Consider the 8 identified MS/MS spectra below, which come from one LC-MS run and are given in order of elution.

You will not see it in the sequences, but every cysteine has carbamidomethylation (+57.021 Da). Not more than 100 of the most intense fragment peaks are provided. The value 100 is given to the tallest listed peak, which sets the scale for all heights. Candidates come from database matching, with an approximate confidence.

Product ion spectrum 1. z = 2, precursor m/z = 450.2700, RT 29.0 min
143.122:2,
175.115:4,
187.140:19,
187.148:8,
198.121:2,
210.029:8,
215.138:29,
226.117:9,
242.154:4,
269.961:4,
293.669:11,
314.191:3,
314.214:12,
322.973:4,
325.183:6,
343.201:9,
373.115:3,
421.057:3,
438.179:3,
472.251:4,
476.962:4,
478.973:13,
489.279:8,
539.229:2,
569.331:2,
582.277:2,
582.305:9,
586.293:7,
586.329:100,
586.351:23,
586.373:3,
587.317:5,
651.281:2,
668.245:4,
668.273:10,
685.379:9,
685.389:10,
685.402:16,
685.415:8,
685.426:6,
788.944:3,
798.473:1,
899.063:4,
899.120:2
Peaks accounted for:
  489.279 y4+
  586.329 y5+ +P
  293.669 y5++
  685.402 y6+ +V
  343.201 y6++
  798.473 y7+ +L
  215.138 b2+ +TL
  472.251 y4-NH3+
  187.140 a2+
  198.121 int. PQ-CO
  226.117 int. PQ
Best hit: TLVPQVSR
Confidence: 98%
Competing matches: nothing close
Monoisotopic mass: 898.5236 Da | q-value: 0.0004

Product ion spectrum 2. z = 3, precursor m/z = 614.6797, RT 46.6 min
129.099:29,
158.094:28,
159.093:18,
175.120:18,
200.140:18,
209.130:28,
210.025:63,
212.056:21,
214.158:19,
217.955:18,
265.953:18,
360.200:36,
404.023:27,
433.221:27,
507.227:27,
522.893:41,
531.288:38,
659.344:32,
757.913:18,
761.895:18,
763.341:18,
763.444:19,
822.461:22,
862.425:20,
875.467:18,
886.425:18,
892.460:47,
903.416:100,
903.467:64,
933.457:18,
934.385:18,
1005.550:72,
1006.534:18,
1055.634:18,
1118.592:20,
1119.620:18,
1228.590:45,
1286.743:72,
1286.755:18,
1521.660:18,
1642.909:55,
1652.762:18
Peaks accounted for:
  175.120 y1+ +R
  360.200 y3+ +QG
  892.460 y7+
  1005.550 y8+ +L
  1286.743 y11+ +PAL
  757.913 y13++ +ID
  1642.909 y14+ +Q
  200.140 b2+ +AK
  158.094 y1-NH3+
Best hit: AKQIDPALLEQFKQGR
Confidence: 90%
Competing matches: nothing close
Monoisotopic mass: 1841.0159 Da | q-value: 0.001

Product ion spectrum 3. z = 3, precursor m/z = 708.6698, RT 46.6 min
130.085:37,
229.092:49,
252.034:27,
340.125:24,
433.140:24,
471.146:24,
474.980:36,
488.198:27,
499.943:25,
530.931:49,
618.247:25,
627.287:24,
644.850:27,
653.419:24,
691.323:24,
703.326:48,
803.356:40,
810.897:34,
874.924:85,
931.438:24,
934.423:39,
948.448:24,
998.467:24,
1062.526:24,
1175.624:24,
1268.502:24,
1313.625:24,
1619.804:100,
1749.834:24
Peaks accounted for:
  934.423 y8+
  1062.526 y9+ +K
  1175.624 y10+ +I
  644.850 y11++ +I
  1619.804 y14+ +SDE
  874.924 y15++ +E
  948.448 y16++ +F
  229.092 b2+ +NN
  130.085 y1-NH3+
Best hit: NNFESDEIIKMNENDAIK
Confidence: 90%
Competing matches: nothing close
Monoisotopic mass: 2122.9841 Da | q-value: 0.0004

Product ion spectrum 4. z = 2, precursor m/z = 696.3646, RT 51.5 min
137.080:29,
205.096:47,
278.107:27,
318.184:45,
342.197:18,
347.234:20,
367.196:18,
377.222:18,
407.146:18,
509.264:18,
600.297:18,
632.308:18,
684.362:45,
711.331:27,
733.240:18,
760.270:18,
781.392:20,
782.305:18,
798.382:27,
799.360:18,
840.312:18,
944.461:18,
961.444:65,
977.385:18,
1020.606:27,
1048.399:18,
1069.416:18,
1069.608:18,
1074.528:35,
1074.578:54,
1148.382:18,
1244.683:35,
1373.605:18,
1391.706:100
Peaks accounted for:
  347.234 y3+ +ISK
  684.362 y6+ +SSY
  961.444 y8+ +YN
  1074.528 y9+ +L
  205.096 b2+ +FG
  318.184 b3+ +I
Best hit: FGILYNSSYISK
Confidence: 90%
Competing matches: nothing close
Monoisotopic mass: 1390.7133 Da | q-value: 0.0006

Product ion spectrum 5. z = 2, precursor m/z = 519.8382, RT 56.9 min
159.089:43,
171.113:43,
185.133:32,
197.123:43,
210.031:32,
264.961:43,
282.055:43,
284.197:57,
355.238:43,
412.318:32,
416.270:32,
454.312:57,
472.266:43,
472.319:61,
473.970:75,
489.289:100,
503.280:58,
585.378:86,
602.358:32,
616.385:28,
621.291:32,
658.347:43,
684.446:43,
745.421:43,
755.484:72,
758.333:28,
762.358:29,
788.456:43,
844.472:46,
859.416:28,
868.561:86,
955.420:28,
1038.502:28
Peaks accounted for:
  585.378 y5+
  684.446 y6+ +V
  755.484 y7+ +A
  868.561 y8+ +L
  171.113 b2+ +AV
  284.197 b3+ +L
  355.238 b4+ +A
  454.312 b5+ +V
Best hit: AVLAVLSIPR
Confidence: 90%
Competing matches: nothing close
Monoisotopic mass: 1037.6597 Da | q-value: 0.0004

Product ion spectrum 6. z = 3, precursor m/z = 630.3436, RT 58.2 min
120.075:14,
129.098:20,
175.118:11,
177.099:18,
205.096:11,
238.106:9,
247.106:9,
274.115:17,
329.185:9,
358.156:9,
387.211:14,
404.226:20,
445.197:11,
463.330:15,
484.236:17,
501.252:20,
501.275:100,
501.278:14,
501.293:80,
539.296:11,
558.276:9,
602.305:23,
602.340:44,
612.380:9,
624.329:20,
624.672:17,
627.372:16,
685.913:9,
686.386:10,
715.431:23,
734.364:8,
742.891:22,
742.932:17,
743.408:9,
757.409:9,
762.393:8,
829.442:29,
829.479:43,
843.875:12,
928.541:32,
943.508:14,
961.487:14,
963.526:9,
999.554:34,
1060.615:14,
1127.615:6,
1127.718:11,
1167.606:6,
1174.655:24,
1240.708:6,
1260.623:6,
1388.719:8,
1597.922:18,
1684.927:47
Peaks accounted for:
  175.118 y1+ +R
  404.226 y4+ +SAA
  501.278 y5+ +P
  829.442 y8+ +NLT
  999.554 y10+ +AV
  1597.922 y15+
  1684.927 y16+ +S
  205.096 b2+ +GF
  961.487 b9+
  1388.719 b13+
  743.408 b14++ +P
  274.115 b3-H2O+
  177.099 a2+
  624.329 p-H2O+++
  624.672 p-NH3+++
Best hit: GFSLDEIKAVNLTPSAAR
Confidence: 90%
Competing matches: nothing close
Monoisotopic mass: 1888.0054 Da | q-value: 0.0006

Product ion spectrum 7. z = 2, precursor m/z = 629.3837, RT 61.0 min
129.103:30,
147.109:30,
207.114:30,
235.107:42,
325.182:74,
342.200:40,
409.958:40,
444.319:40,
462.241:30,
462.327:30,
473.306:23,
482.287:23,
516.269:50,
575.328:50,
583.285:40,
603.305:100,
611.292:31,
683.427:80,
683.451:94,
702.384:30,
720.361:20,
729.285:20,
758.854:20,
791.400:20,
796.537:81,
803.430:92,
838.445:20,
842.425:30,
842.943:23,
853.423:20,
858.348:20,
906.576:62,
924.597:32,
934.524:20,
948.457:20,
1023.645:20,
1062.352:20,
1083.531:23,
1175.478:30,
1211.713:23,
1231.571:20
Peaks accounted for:
  473.306 y4+
  683.451 y6+ +PI
  796.537 y7+ +L
  924.597 y8+ +Q
  1023.645 y9+ +V
  235.107 b2+ +AY
  462.241 b4+ +VQ
  575.328 b5+ +L
  129.103 y1-H2O+
  207.114 a2+
Best hit: AYVQLPINLVK
Confidence: 99%
Competing matches: nothing close
Monoisotopic mass: 1256.7493 Da | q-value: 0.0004

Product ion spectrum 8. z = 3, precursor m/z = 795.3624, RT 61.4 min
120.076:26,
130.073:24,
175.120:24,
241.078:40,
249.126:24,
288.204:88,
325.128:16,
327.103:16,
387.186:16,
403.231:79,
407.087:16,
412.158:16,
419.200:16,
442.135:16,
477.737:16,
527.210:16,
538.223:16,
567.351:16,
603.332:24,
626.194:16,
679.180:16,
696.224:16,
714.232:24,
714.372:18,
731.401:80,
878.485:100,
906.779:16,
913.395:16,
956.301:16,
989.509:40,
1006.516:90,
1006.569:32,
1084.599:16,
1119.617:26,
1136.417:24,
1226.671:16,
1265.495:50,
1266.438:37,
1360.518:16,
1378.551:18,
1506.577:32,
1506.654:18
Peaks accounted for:
  175.120 y1+ +R
  288.204 y2+ +L
  403.231 y3+ +D
  731.401 y6+ +QTV
  878.485 y7+ +F
  1006.516 y8+ +Q
  1119.617 y9+ +L
  1136.417 b11+
  1378.551 b13+ +EL
  1506.577 b14+ +Q
  714.372 y6-NH3+
  989.509 y8-NH3+
  714.232 b8-NH3+
  1360.518 b13-H2O+
Best hit: NSGDGDNAFEEELQFQTVDLR
Confidence: 90%
Competing matches: nothing close
Monoisotopic mass: 2383.0564 Da | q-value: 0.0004

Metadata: Enzyme used for proteolysis: trypsin.